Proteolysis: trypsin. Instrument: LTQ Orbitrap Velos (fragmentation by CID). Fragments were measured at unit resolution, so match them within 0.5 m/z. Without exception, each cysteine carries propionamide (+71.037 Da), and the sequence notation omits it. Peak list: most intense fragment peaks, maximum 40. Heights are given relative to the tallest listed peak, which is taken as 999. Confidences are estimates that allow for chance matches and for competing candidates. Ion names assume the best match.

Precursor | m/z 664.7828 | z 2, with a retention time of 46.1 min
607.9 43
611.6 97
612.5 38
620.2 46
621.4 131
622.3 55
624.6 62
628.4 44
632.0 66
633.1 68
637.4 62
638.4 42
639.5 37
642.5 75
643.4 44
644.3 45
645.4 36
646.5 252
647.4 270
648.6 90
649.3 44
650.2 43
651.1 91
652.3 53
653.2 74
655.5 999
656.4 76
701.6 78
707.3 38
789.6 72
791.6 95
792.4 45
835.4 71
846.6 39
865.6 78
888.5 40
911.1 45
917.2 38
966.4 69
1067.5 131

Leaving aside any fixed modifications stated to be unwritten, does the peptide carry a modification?
None to report.

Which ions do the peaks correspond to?
y6 707.3
y7 835.4
y8 966.4
y9 1067.5
precursor-H2O^2 655.5

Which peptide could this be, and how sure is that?
NFTMQDMENAK (very high, 98%)

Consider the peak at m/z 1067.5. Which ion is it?
The ion at m/z 1067.5 is y9, corresponding to the last 9 residues (TMQDMENAK), charge 1+.

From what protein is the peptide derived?
Anaerobic dehydrogenase (CD630_21790, Q185W8), residues 187 to 197.

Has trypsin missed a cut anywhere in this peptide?
Missed cleavages: none.

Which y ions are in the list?
y6, y7, y8 and y9.